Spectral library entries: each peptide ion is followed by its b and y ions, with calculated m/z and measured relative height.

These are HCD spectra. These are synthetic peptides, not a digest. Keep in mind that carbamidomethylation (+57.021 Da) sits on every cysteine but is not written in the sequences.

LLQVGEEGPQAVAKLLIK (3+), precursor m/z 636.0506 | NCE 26
147.11: 3 = y1; 227.18: 21 = b2
260.20: 2 = y2; 355.23: 32 = b3
392.79: 1 = y7^2; 428.30: 1 = y8^2
454.30: 8 = b4; 511.32: 1 = b5
540.86: 3 = y10^2; 569.37: 17 = y11^2
633.89: 17 = y12^2; 640.37: 1 = b6
685.50: 3 = y6; 698.41: 10 = y13^2
726.92: 100 = y14^2; 767.44: 1 = b15^2
769.41: 1 = b7; 776.46: 75 = y15^2
784.57: 2 = y7; 840.49: 65 = y16^2
855.60: 2 = y8; 897.03: 8 = y17^2
1080.71: 1 = y10; 1137.74: 2 = y11

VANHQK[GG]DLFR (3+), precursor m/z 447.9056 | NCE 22
171.11: 11 = b2; 175.12: 2 = y1
322.19: 4 = y2; 396.71: 6 = b6^2
422.21: 2 = b4; 435.27: 7 = y3
454.22: 4 = b7^2; 460.75: 2 = y6^2
510.76: 2 = b8^2; 529.28: 11 = y7^2
550.30: 10 = y4; 586.30: 73 = y8^2
621.82: 100 = y9^2; 792.44: 2 = y5
920.49: 2 = y6

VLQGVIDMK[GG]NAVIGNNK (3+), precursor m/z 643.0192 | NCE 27
147.11: 14 = y1; 213.16: 48 = b2
261.16: 22 = y2; 341.22: 17 = b3
375.20: 8 = y3; 398.24: 17 = b4
432.22: 76 = y4; 497.31: 9 = b5
536.30: 8 = y9^2; 545.30: 100 = y5
601.82: 15 = y10^2; 644.37: 47 = y6
715.41: 25 = y7; 715.87: 35 = y12^2
765.41: 15 = y13^2; 793.92: 79 = y14^2
829.45: 39 = y8; 856.46: 10 = b8
857.95: 47 = y15^2; 914.49: 15 = y16^2
1071.59: 15 = y9; 1202.63: 10 = y10
1317.66: 21 = y11

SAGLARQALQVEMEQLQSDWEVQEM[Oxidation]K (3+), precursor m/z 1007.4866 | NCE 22
147.11: 15 = y1; 294.15: 30 = y2
423.19: 52 = y3; 498.78: 24 = b10^2
548.32: 6 = b11^2; 551.25: 100 = y4
612.84: 39 = b12^2; 648.28: 15 = y10^2
650.32: 58 = y5; 678.36: 27 = b13^2
704.82: 6 = y11^2; 742.88: 42 = b14^2
755.42: 15 = b8; 768.85: 6 = y12^2
779.36: 30 = y6; 806.91: 82 = b15^2
863.45: 88 = b16^2; 868.50: 33 = b9
927.48: 58 = b17^2; 965.44: 30 = y7
971.00: 21 = b18^2; 996.56: 33 = b10
1028.51: 30 = b19^2; 1080.47: 36 = y8
1095.63: 36 = b11; 1121.55: 15 = b20^2
1167.50: 97 = y9; 1186.07: 24 = b21^2
1224.67: 30 = b12; 1235.61: 27 = b22^2
1295.56: 76 = y10; 1299.63: 18 = b23^2
1355.71: 21 = b13; 1408.64: 21 = y11
1484.75: 15 = b14; 1536.70: 6 = y12
1612.81: 6 = b15; 1725.90: 6 = b16

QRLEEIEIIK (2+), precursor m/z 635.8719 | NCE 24
147.11: 56 = y1; 260.20: 53 = y2
285.17: 6 = b2; 373.28: 26 = y3
449.74: 31 = b7^2; 502.32: 5 = y4
506.28: 41 = b8^2; 527.29: 4 = b4
562.82: 13 = b9^2; 615.41: 19 = y5
656.34: 18 = b5; 744.45: 4 = y6
769.42: 10 = b6; 898.46: 77 = b7
986.58: 11 = y8; 1011.55: 100 = b8
1124.63: 67 = b9

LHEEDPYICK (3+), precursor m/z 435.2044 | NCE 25
147.11: 7 = y1; 210.62: 3 = y3^2
251.15: 23 = b2; 255.12: 2 = b4^2
307.14: 43 = y2; 312.63: 9 = b5^2
340.68: 63 = y5^2; 361.16: 9 = b6^2
380.19: 10 = b3; 398.19: 1 = y6^2
420.23: 100 = y3; 509.24: 18 = b4
579.25: 2 = b9^2; 583.29: 49 = y4
624.26: 92 = b5; 680.34: 24 = y5
721.32: 37 = b6; 884.38: 7 = b7

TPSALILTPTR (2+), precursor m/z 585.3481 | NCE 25
199.11: 26 = b2; 286.14: 8 = b3
357.18: 28 = b4; 373.22: 28 = y3
407.26: 2 = y7^2; 470.26: 45 = b5
474.27: 63 = y4; 486.30: 3 = y9^2
534.82: 46 = y10^2; 583.34: 37 = b6
587.35: 100 = y5; 696.43: 16 = b7
700.44: 83 = y6; 797.48: 5 = b8
813.52: 42 = y7; 884.56: 15 = y8
971.59: 33 = y9; 1068.64: 1 = y10

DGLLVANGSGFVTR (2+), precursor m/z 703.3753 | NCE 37
173.06: 7 = b2; 175.12: 13 = y1
276.17: 6 = y2; 286.14: 100 = b3
375.24: 4 = y3; 399.22: 19 = b4
498.29: 2 = b5; 522.30: 2 = y4
579.32: 8 = y5; 666.36: 7 = y6
723.38: 22 = y7; 837.42: 36 = y8
908.46: 93 = y9; 1007.53: 52 = y10
1120.61: 11 = y11

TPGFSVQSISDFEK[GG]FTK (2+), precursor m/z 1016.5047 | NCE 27
199.11: 17 = b2; 248.16: 18 = y2
256.13: 22 = b3; 395.23: 24 = y3
403.20: 38 = b4; 490.23: 22 = b5
589.30: 30 = b6; 637.37: 26 = y4
717.36: 37 = b7; 888.94: 23 = y14^2
913.48: 29 = y6; 917.47: 32 = b9
965.98: 46 = y16^2; 1028.50: 26 = y7
1115.54: 100 = y8; 1119.53: 19 = b11
1228.62: 33 = y9; 1315.65: 88 = y10
1443.71: 64 = y11; 1542.78: 15 = y12
1629.81: 27 = y13

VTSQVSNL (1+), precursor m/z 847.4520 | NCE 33
201.12: 67 = b2; 246.14: 12 = y2
288.16: 7 = b3; 333.18: 11 = y3
416.21: 100 = b4; 432.25: 7 = y4
515.28: 37 = b5; 560.30: 4 = y5
602.31: 9 = b6; 716.36: 2 = b7

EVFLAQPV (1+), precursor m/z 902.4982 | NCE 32
118.09: 10 = y1; 215.14: 51 = y2
229.12: 61 = b2; 343.20: 6 = y3
376.19: 100 = b3; 489.27: 30 = b4
560.31: 28 = b5; 688.37: 10 = b6